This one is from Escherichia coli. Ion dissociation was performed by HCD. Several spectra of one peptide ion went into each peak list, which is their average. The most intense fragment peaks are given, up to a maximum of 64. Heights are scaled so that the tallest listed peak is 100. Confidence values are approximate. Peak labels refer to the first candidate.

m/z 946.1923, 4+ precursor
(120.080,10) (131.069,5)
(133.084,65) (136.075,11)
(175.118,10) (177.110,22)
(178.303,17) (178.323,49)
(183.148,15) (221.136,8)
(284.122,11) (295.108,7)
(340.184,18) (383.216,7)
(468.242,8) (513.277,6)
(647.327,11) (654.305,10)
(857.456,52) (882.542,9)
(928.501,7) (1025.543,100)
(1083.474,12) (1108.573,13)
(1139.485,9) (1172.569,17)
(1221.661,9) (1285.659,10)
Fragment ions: 1025.543 y9, 857.456 y7, 340.184 internal PLE, 1172.569 y10, 1108.573 y10-64, 284.122 b3, 136.075 imm(Y), 647.327 y5, 175.118 y1, 1285.659 y11, 654.305 b6, 120.080 imm(F), 1221.661 y11-64, 1139.485 b12, 468.242 internal PLEQ, 383.216 y3, 928.501 y8, 295.108 internal M(ox)F, 513.277 y9^2+
Likeliest peptide: ADPLEQGAGDQGLM(ox)FGYATNETDVLM(ox)PAPITYAHR [probable]
Elemental formula: C164H249N43O56S2 | Share of listed intensity explained: 62% | Bond coverage: 11 of 34 | From protein: S-adenosylmethionine synthase (metK, P0A817) | Location: 110-144 | Residues whose order the peaks leave open: A1-P3, L4-Q6, G7-G12, L13-V24, P29-I30, T31-Y32, A33-H34